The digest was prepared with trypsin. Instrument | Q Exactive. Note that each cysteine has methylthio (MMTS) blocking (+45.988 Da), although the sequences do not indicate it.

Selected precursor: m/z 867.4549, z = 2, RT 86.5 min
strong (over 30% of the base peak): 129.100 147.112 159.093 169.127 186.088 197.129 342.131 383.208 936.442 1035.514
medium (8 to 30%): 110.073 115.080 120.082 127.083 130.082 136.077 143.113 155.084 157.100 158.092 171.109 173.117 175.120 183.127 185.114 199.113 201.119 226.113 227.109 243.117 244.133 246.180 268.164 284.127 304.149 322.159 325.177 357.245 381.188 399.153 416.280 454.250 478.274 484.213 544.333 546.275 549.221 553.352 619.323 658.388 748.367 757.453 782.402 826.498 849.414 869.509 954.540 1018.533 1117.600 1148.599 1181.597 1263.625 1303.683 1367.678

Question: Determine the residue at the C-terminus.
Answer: The residue is lysine (K).

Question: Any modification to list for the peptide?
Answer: Yes, it bears oxidation on M8.

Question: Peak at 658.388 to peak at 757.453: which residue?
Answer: Observed 99.065, residue mass 99.068, matched to valine (V).

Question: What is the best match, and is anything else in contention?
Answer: AVPVWYNM(+15.99)VNQGLVK
Est. probability: 99%

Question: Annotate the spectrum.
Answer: 129.100 [y1-H2O], 136.077 [Imm-Y], 147.112 [y1], 159.093 [Imm-W], 246.180 [y2], 268.164 [b3], 416.280 [y4], 658.388 [y6], 757.453 [y7], 782.402 [y13 2+], 954.540 [y9-CH4SO], 1018.533 [y9], 1117.600 [y10-CH4SO], 1181.597 [y10], 1303.683 [y11-CH4SO], 1367.678 [y11]
Likely interfering peptide: NAGPEDLVSTEAMLER/2 at m/z 866.41, with 175.120 [y1], 186.088 [b2], 619.323 [y5], 748.367 [y6], 849.414 [y7], 936.442 [y8], 1035.514 [y9], 1148.599 [y10], 1263.625 [y11]